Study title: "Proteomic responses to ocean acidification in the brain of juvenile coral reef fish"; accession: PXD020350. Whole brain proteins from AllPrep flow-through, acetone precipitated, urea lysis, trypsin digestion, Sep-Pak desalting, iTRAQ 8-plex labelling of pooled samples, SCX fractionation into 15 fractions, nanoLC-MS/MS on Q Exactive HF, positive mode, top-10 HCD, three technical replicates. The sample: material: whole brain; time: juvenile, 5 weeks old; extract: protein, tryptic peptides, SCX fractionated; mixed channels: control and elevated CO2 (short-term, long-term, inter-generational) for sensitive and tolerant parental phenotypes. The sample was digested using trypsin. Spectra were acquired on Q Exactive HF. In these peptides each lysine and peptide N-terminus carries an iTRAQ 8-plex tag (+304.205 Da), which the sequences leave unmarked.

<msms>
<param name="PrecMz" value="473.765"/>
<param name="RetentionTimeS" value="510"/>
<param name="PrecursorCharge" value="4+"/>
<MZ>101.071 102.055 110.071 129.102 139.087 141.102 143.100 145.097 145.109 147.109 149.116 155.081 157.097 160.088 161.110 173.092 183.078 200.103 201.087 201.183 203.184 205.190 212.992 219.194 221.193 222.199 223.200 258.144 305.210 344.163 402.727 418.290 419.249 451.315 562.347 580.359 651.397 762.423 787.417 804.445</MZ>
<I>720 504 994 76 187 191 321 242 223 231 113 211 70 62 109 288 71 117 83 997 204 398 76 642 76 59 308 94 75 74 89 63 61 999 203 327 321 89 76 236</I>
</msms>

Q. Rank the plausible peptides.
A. LRDDHTAQAEK - 0.99

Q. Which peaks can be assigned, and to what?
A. imm. Q 101.071 | imm. E 102.055 | imm. H 110.071 | cleaved tag 305.210 | b4++ 402.727 | b1 418.290 | y1 451.315 | y2-H2O 562.347 | y2 580.359 | y3 651.397 | y4-NH3 762.423 | b4-NH3 787.417 | b4 804.445

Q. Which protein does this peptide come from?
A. Apolipoprotein A-I-1-like (A0A3Q1F658), residues 97 to 107.

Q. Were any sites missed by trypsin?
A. 1, on the C-terminal side of R2.